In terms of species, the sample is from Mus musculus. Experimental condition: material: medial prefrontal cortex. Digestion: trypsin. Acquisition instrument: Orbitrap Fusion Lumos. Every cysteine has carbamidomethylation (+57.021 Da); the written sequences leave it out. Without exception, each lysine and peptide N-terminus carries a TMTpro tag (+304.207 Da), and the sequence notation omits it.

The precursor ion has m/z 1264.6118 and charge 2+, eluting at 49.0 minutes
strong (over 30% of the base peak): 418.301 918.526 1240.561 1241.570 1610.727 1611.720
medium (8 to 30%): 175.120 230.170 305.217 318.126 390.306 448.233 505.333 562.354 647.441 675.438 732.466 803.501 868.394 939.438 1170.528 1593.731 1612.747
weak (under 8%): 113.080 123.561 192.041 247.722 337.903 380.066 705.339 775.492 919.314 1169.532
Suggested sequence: LSGLGADPSADATEAYQELCR
Assignment confidence: probable, 90%
Alternatives: none close
Mods: only the fixed ones; Elemental formula: C100[13C]7H171N27[15N]2O39S; Theoretical neutral mass: 2527.2185 Da; Precursor error: -3.7 ppm; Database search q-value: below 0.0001; From protein: Receptor-type tyrosine-protein phosphatase N2 (Ptprn2, P80560); Species: Mus musculus; Observed mass: 2527.209 Da
Matched peaks: 1611.720 -> y14 13C | 1610.727 -> y14 | 1241.570 -> y10 13C | 918.526 -> b7 | 418.301 -> b1 | 1240.561 -> y10 | 305.217 -> intact tag | 390.306 -> a1 | 505.333 -> b2 | 675.438 -> b4 | 939.438 -> y7 | 732.466 -> b5 | 647.441 -> a4 | 562.354 -> b3 | 175.120 -> y1 | 868.394 -> y6 | 803.501 -> b6 | 448.233 -> y3 | 318.126 -> y2-NH3 | 1170.528 -> y9 13C | 705.339 -> y5 | 1169.532 -> y9